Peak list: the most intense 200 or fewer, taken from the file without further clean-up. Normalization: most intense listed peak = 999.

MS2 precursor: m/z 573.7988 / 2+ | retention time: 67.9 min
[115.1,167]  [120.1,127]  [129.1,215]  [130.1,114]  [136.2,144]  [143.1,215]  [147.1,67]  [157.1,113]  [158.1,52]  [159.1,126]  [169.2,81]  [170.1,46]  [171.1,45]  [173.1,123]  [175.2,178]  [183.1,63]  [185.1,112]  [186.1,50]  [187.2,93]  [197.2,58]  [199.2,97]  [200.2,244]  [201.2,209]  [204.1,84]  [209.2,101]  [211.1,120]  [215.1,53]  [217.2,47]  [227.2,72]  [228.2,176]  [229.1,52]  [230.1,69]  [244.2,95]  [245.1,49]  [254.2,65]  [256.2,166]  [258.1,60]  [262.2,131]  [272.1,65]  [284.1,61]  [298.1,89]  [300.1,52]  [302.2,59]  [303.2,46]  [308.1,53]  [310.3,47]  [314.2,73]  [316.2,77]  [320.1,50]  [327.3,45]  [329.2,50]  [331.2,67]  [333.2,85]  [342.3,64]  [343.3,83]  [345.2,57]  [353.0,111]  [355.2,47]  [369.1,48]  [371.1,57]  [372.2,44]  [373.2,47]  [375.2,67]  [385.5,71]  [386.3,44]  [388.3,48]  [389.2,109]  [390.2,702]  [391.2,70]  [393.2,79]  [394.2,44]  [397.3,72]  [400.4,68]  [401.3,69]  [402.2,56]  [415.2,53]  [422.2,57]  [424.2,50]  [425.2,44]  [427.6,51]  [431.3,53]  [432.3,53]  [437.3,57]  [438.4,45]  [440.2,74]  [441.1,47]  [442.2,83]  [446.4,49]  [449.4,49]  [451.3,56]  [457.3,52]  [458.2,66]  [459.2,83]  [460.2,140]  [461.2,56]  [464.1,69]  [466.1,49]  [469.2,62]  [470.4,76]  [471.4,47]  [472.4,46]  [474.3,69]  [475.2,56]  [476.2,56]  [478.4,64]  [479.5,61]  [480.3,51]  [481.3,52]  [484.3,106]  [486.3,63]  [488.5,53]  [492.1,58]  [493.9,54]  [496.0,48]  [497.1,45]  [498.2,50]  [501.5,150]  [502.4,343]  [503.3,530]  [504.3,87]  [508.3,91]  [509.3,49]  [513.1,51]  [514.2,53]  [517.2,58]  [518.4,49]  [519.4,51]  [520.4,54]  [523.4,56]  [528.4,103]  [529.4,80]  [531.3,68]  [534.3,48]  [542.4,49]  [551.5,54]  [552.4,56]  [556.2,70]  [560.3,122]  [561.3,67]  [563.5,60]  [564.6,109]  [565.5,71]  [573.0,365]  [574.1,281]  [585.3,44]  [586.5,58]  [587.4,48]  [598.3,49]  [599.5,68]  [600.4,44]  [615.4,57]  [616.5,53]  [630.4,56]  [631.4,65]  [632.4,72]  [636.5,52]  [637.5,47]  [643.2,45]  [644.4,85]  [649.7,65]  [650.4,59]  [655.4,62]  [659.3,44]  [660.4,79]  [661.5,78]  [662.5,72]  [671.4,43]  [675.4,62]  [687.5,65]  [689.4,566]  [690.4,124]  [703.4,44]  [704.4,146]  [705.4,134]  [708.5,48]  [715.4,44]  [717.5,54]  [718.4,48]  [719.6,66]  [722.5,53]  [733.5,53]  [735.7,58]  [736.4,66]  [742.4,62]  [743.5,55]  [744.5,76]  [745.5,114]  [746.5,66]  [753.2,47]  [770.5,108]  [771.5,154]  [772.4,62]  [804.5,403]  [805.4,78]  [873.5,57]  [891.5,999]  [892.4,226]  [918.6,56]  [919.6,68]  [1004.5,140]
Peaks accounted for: y1 = 175.2; y2 = 262.2; y3 = 333.2; y4 = 390.2; y5 = 503.3; y6 = 689.4; y7 = 804.5; y8 = 891.5; y9 = 1004.5; b2 = 143.1; b3 = 256.2; b4 = 343.3; b5 = 458.2; b6 = 644.4; y1-H2O = 157.1; y6-H2O = 671.4; y8-H2O = 873.5; b5-H2O = 440.2; a2 = 115.1; a3 = 228.2; Imm-W = 159.1; y4+i = 391.2; y5+i = 504.3; y6+i = 690.4; y7+i = 805.4; y8+i = 892.4
Likeliest peptide: AAISDWLGASR [99%]
Chemical formula: C50H79N15O16
Calculated monoisotopic mass: 1145.5829 Da
Bond coverage: 9 of 10
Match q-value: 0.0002

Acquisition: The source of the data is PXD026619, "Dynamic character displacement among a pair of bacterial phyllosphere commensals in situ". Organisms in this study: Rhizobium sp. Leaf68 and Sphingomonas sp. Leaf257. Proteolytic enzyme: trypsin. Acquired on Orbitrap Fusion with HCD. Fragment masses are of low resolution, good to about 0.5 m/z.